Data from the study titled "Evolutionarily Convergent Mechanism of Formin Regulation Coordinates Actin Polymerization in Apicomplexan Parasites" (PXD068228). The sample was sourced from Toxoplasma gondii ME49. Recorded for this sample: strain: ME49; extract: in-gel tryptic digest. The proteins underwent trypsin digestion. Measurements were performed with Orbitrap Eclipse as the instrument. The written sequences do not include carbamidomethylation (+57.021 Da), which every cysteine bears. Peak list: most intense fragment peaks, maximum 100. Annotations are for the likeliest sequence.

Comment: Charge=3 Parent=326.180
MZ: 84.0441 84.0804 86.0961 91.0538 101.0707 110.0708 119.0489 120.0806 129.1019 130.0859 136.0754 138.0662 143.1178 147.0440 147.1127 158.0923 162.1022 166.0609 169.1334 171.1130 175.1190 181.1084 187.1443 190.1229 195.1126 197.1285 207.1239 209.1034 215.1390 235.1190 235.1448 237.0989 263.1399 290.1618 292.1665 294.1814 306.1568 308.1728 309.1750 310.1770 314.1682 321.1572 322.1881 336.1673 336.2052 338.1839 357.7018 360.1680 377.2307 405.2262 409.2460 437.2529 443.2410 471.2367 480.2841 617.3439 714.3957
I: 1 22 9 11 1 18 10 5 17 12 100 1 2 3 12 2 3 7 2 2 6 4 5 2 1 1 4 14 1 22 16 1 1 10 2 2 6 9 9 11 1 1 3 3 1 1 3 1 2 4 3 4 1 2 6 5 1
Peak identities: 84.0804: imm(K-NH3), 110.0708: imm(H), 129.1019: y1-H2O, 130.0859: y1-NH3, 136.0754: imm(Y), 143.1178: int AV-CO, 147.1127: y1, 169.1334: int VP-CO, 171.1130: int AV, 181.1084: int HA-CO, 197.1285: int VP, 207.1239: int PH-CO, 209.1034: int HA, 235.1190: int PH, 235.1448: a2, 263.1399: b2, 292.1665: y2-H2O, 306.1568: int PHA, 308.1728: int HAV, 309.1750: y5 2+, 310.1770: y2, 357.7018: y6 2+, 405.2262: int VPHA, 409.2460: y3, 471.2367: int HAVY, 480.2841: y4, 617.3439: y5, 714.3957: y6
Assignment: YVPHAVYK - secure, 99%
Formula: C48H69N11O11
Calculated mass: 975.5178 Da
Matched intensity: 75%
Backbone bonds with an ion: 6 of 7
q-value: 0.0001
Organism: Toxoplasma gondii
Observed mass: 975.518 Da
Order not shown by the fragments: Y1-V2